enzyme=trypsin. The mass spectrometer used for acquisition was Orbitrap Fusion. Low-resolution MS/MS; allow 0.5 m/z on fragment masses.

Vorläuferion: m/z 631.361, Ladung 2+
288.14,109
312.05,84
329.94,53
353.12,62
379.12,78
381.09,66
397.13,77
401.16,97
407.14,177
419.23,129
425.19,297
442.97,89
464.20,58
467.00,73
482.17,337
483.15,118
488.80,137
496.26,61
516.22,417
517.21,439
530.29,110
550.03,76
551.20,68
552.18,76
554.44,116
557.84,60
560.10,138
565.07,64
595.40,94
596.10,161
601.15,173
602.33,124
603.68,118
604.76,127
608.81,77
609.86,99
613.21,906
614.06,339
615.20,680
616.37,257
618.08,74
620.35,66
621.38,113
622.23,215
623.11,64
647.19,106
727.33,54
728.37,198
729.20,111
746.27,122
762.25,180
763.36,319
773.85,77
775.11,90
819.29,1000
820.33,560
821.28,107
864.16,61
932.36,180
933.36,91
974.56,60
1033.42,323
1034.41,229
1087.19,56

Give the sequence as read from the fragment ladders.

Precursor neutral mass is 1260.707 Da (m/z 631.361, charge state 2+).

y series, read from the C-terminus, beginning at water plus a proton (19.018):
y2 288.14: +269.12 = a gap (could be L/I + R, in either order)
y3 401.16: +113.02 = L/I
y4 516.22: +115.06 = D
y5 615.20: +98.98 = V
y6 762.25: +147.05 = F
y7 819.29: +57.04 = G
y8 932.36: +113.07 = L/I
y9 1033.42: +101.06 = T
Difference between MH+ and the last y ion: 228.29 = a gap (could be D + L/I, or E + V, or M + P, or N + N, in either order)

b series, N-terminal end first, starting from the mass of a proton (1.007):
b 329.94: +328.93 = a gap, left open
b 442.97: +113.03 = L/I
b 647.19: +204.22 = a gap (could be F + G, or G + M(+15.99), in either order)
b 746.27: +99.08 = V

That gives [228.29]TLGFVDL[269.12]; these steps do not settle the rest. Leu and Ile weigh the same, so both are written L.

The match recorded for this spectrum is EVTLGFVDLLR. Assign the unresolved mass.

228.29 Da is EV, whose residues add up to 228.111.
269.12 Da is LR, whose residues add up to 269.185.
Total: 1260.708 Da calculated, 1260.707 Da from the precursor.

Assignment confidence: very high
Ions assigned:
* 288.14 = y2
* 312.05 = b3-H2O
* 329.94 = b3
* 401.16 = y3
* 442.97 = b4
* 482.17 = b5-H2O
* 483.15 = b5-H2O 13C
* 516.22 = y4
* 517.21 = y9++
* 615.20 = y5
* 616.37 = y5 13C
* 622.23 = parent-H2O++
* 647.19 = b6
* 746.27 = b7
* 762.25 = y6
* 819.29 = y7
* 820.33 = y7 13C
* 932.36 = y8
* 933.36 = y8 13C
* 1033.42 = y9
* 1034.41 = y9 13C